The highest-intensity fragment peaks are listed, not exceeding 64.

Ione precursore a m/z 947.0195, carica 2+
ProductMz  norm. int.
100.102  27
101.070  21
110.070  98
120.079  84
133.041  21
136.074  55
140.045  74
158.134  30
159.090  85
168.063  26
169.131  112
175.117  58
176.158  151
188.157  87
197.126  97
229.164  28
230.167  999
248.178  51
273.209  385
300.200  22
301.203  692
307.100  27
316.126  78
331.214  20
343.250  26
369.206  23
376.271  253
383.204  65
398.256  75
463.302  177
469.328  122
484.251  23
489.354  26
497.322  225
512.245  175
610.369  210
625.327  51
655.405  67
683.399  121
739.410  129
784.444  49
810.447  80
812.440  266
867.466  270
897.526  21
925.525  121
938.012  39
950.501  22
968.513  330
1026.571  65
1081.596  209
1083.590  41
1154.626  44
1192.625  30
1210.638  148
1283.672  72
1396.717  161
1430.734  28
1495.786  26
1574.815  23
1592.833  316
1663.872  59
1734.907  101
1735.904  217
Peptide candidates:
#1 (tmt)-APVWEITGAEFSK(tmt) - 90%
Modifications: a TMT 6/10/11-plex tag on the N-terminus and a TMT 6/10/11-plex tag on K13
Elemental formula: C83[13C]8H139N17[15N]2O24
Calculated mass: 1892.0449 Da
Mass error: -10.8 ppm
Matched intensity: 84%
Backbone bonds with an ion: 12 of 12
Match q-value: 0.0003
Precursor neutral mass: 1892.024 Da
Residues the ladder does not order: none
Annotation: 376.271 -> y1, 463.302 -> y2, 610.369 -> y3, 739.410 -> y4, 810.447 -> y5, 867.466 -> y6, 968.513 -> y7, 1081.596 -> y8, 1210.638 -> y9, 1396.717 -> y10, 1495.786 -> y11, 1592.833 -> y12, 301.203 -> b1, 398.256 -> b2, 497.322 -> b3, 683.399 -> b4, 812.440 -> b5, 925.525 -> b6, 1026.571 -> b7, 1083.590 -> b8, 1154.626 -> b9, 1283.672 -> b10, 1430.734 -> b11, 950.501 -> y7-H2O, 1192.625 -> y9-H2O, 1574.815 -> y12-H2O, 273.209 -> a1, 469.328 -> a3, 655.405 -> a4, 784.444 -> a5, 897.526 -> a6, 938.012 -> precursor-H2O++, 169.131 -> internal PV-CO, 197.126 -> internal PV, 316.126 -> internal WE, 383.204 -> internal PVW, 512.245 -> internal PVWE, 625.327 -> internal PVWEI, 120.079 -> immonium F, 159.090 -> immonium W, 230.167 -> intact tag

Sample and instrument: Source organism: Nematostella vectensis. Experimental condition: material: decellularized mesoglea (extracellular matrix). Cleavage enzyme: trypsin. Acquired on Q Exactive.